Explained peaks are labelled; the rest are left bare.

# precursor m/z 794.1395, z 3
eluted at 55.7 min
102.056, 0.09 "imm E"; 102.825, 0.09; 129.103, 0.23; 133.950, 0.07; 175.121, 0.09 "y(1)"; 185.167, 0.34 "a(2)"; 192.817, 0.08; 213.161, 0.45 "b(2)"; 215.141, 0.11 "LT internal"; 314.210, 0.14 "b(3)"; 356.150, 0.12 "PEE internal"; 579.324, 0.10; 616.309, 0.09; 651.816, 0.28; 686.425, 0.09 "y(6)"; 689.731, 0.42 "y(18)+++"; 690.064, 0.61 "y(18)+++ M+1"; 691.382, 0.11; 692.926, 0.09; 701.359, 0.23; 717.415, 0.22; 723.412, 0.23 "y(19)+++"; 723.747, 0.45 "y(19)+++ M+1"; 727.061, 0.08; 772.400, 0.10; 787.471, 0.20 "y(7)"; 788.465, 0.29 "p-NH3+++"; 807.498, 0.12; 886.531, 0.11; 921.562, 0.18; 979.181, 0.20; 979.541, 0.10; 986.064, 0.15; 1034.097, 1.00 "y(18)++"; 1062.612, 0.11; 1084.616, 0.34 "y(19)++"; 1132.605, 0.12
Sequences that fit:
* VLTPEEVVEKLEKVTLADVLR (confidence 90%)
Formula: C107H186N26O34; Monoisotopic mass: 2379.3625 Da; Precursor mass error: +14.4 ppm; Backbone bonds with an ion: 5 of 20; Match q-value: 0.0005; From protein: Mitochondrial-processing peptidase subunit beta (DEACI_0968, A0A8S0W9E5); Residues: 367-387; Species: Acididesulfobacillus acetoxydans; Observed mass: 2379.397 Da; Order taken from the database: V1-L2, P4-V14, L16-L20

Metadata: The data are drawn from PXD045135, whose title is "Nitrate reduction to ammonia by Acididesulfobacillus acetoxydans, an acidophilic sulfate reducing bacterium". Biological source: Acididesulfobacillus acetoxydans. Protein digestion was performed with trypsin. Fragmentation: HCD; instrument: Orbitrap Exploris 480.